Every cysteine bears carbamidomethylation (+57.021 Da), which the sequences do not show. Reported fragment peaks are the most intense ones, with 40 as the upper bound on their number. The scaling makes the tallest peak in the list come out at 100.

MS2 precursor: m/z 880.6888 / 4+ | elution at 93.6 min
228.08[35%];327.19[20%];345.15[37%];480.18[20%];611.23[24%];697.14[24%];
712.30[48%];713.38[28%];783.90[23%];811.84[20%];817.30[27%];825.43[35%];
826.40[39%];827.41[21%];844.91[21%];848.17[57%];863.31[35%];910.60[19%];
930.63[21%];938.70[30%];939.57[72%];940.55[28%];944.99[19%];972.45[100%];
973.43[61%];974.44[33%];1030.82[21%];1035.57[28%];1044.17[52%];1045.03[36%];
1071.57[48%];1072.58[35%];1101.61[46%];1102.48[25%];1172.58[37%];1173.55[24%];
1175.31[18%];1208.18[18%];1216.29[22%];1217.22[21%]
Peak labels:
* 480.18 = y4+
* 611.23 = y5+
* 712.30 = y6+
* 825.43 = y7+
* 972.45 = y8+
* 1071.57 = y9+
* 1172.58 = y10+
* 228.08 = b2+
* 327.19 = b3+
* 910.60 = b16++
* 938.70 = b17++
* 1044.17 = b19++
* 817.30 = b22+++
* 1216.29 = b22-H2O++
* 713.38 = y6+ iso1
* 973.43 = y8+ iso1
* 1072.58 = y9+ iso1
* 1173.55 = y10+ iso1
Proposed sequence: LNVKNEELDAM[Oxidation]MKEASGPINFTVFLTMFGEK
Posterior probability: 0.50
Not ruled out: LNVKNEELDAMM[Oxidation]KEASGPINFTVFLTMFGEK (confidence 0.40)
These differ only in where the modification sits.
Protein: Myosin regulatory light chain 11 (MYL11, Q96A32) | Organism: Homo sapiens | Measured neutral mass: 3518.726 Da

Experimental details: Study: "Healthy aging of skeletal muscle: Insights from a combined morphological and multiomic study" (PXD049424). Sample origin: Homo sapiens. Sample details: material: skeletal muscle biopsy; clinical group: healthy (no neuromuscular disorder); extract: whole tissue protein lysate, tryptic digest. Protease: trypsin. The fragmentation method was HCD, and the measurements were made on Orbitrap Fusion Lumos. Fragment tolerance: 0.5 m/z.